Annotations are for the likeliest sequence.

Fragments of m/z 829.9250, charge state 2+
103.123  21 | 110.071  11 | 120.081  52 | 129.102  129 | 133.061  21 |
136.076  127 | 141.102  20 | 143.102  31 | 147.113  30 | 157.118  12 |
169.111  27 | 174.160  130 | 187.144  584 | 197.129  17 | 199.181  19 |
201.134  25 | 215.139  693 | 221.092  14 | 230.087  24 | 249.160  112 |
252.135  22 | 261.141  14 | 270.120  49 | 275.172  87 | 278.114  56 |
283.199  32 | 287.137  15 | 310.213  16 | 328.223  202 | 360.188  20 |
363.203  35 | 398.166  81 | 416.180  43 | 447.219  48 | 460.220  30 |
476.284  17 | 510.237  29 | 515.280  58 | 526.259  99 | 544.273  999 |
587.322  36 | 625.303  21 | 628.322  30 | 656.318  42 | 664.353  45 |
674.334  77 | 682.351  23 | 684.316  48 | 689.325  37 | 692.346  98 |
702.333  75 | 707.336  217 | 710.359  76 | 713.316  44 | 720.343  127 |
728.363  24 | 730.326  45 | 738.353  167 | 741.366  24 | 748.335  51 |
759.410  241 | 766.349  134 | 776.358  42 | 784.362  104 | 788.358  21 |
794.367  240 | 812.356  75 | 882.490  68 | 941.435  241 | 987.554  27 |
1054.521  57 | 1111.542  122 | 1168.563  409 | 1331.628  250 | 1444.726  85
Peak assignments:
ion	m/z
immonium F	120.081
y1-H2O	129.102
immonium Y	136.076
y1	147.113
a2	187.144
b2-H2O	197.129
b2	215.139
int YG	221.092
y2	275.172
int YGG	278.114
b3-H2O	310.213
b3	328.223
int PGDQ	398.166
y4	447.219
y5-H2O	526.259
y5	544.273
b6-H2O	587.322
y6-H2O	689.325
y6	707.336
y7-H2O	776.358
y7	794.367
y8	941.435
y9	1054.521
y10	1111.542
y11	1168.563
y12	1331.628
Call: TLLYGGLFSYPGDQK
Confidence in the match: 0.99
PTMs: none
Formula: C78H115N17O23
Precursor mass error: +0.2 ppm
Intensity explained: 65%
Precursor neutral mass: 1657.835 Da
Residues the ladder does not order: T1-L2, G12-D13

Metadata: Peptides were produced with trypsin as the protease.